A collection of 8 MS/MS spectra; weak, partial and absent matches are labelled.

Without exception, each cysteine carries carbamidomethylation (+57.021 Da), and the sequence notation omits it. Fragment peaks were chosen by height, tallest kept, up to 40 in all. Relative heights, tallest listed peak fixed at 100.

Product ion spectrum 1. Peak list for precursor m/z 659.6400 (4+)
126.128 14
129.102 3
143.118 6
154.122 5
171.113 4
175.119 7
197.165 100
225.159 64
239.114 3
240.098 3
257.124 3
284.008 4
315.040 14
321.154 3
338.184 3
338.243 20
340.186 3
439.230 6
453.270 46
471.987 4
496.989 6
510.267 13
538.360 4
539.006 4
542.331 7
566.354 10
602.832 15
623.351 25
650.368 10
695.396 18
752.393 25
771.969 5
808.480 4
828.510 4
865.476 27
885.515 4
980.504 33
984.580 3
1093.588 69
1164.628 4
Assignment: AVQQPDGLAVLGIFLKVGSAKPGLQK selected as M+1 - 0.60
Fragment matches: y5 = 542.33, a2 = 143.12, y15++ = 771.97, y9 = 885.52, b2 = 171.11, y10 = 984.58, y1-H2O = 129.10

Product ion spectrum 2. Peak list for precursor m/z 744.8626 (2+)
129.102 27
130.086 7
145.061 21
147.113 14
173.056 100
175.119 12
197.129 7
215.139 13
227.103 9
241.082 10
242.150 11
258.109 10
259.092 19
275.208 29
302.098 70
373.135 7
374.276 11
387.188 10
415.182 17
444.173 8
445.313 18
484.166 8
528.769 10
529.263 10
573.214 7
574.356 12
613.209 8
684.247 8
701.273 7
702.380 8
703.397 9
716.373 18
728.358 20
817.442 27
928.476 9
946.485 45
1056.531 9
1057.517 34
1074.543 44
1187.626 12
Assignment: (carb)-EEIQENEEAVKK - 0.99
Fragment matches: b1 = 173.06, b2 = 302.10, y8 = 946.49, y9 = 1074.54, y9-NH3 = 1057.52, y2 = 275.21, y7 = 817.44, y1-H2O = 129.10, a1 = 145.06, internal EE = 259.09, y4 = 445.31, b3 = 415.18, y1 = 147.11, y10 = 1187.63, y5 = 574.36, y3 = 374.28, internal IQ = 242.15, internal EE-H2O = 241.08, a3 = 387.19, y9-NH3++ = 529.26, y9-H2O++ = 528.77, internal QE = 258.11, y9-H2O = 1056.53, y8-H2O = 928.48, y6 = 703.40, internal NEEA = 444.17, y1-NH3 = 130.09, internal ENE = 373.14

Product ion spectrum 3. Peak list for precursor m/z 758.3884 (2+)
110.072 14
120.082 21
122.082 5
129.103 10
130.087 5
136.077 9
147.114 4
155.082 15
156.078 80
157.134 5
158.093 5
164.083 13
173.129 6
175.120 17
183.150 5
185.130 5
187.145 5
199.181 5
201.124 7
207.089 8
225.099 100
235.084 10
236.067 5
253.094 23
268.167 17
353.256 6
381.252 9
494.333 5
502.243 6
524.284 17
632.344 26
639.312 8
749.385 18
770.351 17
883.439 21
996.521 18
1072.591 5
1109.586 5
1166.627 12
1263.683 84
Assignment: N(deam)HPGLLLMDTTFR - 0.99
Fragment matches: a2 = 225.10, y11 = 1263.68, y11++ = 632.34, b2 = 253.09, imm(F) = 120.08, y7 = 883.44, prec-H2O++ = 749.39, y8 = 996.52, y1 = 175.12, y4 = 524.28, y6 = 770.35, internal PGL = 268.17, internal PG = 155.08, imm(H) = 110.07, y10 = 1166.63, b2-H2O = 235.08, internal PGLL = 381.25, y5 = 639.31, b5-H2O = 502.24, internal PGLLL = 494.33, y1-NH3 = 158.09, b2-NH3 = 236.07

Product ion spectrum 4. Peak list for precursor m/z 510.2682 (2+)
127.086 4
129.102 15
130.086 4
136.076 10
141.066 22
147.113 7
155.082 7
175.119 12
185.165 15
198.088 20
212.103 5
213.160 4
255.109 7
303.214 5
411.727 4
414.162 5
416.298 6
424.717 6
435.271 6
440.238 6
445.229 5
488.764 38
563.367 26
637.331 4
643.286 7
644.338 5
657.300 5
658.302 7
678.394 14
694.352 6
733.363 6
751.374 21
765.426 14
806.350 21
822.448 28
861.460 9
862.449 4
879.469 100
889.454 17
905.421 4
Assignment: (carb)-PGGSDFLRK - 0.99
Fragment matches: y8 = 879.47, y7 = 822.45, y4 = 563.37, b1 = 141.07, b2 = 198.09, y1-H2O = 129.10, y6 = 765.43, y5 = 678.39, y8-H2O = 861.46, y1 = 147.11, b3 = 255.11, y3 = 416.30, y8++ = 440.24, y2 = 303.21, y8-NH3 = 862.45, y1-NH3 = 130.09, y7++ = 411.73

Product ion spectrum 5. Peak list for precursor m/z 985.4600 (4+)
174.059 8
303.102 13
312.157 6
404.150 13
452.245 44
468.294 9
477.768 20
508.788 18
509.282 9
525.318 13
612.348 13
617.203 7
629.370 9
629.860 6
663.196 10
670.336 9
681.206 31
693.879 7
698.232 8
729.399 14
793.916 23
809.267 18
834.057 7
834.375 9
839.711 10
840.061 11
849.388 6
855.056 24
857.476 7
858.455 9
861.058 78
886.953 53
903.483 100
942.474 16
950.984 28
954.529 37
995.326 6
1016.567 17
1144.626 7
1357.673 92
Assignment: (carb)-EETWGELIEKCLESMCQGEEAELQLPGHSGPPVR - 0.90
Fragment matches: y9 = 903.48, y17++ = 886.95, y9++ = 452.25, y18++ = 950.98, y15++ = 793.92, y10++ = 508.79, y10 = 1016.57, y18-NH3++ = 942.47, y14++ = 729.40, y6 = 612.35, y5 = 525.32, y4 = 468.29, y13++ = 693.88, y11 = 1144.63

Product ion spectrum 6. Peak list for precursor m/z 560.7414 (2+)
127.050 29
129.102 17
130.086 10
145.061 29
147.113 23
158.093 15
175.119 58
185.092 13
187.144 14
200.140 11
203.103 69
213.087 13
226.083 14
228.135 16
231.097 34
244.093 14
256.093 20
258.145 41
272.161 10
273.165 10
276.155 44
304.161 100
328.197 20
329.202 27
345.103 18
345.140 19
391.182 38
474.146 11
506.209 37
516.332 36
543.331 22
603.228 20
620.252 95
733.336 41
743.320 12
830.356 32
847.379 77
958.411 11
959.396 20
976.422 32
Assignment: (carb)-TENLNDDEK - 0.99
Fragment matches: y5 = 620.25, y7 = 847.38, y2 = 276.16, y2-H2O = 258.15, y6 = 733.34, y3 = 391.18, y4 = 506.21, y7-NH3 = 830.36, y8 = 976.42, b1 = 145.06, y1 = 147.11, b2-H2O = 256.09, y5-NH3 = 603.23, y8-NH3 = 959.40, internal NDD = 345.10, y1-H2O = 129.10, internal NL = 228.14, internal EN-H2O = 226.08, internal EN = 244.09, internal NDDE = 474.15, internal NL-CO = 200.14, y8-H2O = 958.41, y1-NH3 = 130.09

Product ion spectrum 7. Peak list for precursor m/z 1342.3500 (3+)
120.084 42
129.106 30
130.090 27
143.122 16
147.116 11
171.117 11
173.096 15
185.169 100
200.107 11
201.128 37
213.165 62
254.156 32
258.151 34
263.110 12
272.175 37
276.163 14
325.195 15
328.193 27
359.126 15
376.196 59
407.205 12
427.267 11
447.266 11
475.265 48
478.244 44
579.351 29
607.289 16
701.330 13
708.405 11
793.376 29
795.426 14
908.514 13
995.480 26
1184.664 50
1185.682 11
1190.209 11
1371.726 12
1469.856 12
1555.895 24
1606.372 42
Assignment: VATAQDDITGDGTTSN(deam)VLIIGELLKQADLYISEGLHPR - 0.25 or VATAQDDITGDGTTSNVLIIGELLKQ(deam)ADLYISEGLHPR - 0.20 or VATAQDDITGDGTTSNVLIIGELLKQADLYISEGLHPR selected as M+1 - 0.10
Fragment matches (best match): y10 = 1184.66, y30++ = 1606.37, y2 = 272.18, y7 = 795.43

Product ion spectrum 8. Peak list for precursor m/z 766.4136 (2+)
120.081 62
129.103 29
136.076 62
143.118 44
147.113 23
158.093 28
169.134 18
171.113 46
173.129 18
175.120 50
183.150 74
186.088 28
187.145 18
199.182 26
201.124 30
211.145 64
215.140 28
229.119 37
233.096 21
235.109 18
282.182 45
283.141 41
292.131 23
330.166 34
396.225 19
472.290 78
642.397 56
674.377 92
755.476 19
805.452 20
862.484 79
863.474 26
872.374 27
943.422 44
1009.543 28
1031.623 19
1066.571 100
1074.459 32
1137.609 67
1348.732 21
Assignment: (ac)-AAPLAGFGYGLPISR - 0.90
Fragment matches: y10 = 1066.57, y13++ = 674.38, y8 = 862.48, y4 = 472.29, internal PL-CO = 183.15, y11 = 1137.61, internal PL = 211.15, imm(Y) = 136.08, imm(F) = 120.08, y6 = 642.40, y1 = 175.12, internal GL = 171.11, internal APL = 282.18, internal GL-CO = 143.12, internal IS = 201.12, y9 = 1009.54, y1-NH3 = 158.09, y7 = 805.45, internal IS-CO = 173.13

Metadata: Species sampled: Homo sapiens. Digest: trypsin. Fragmentation type: HCD.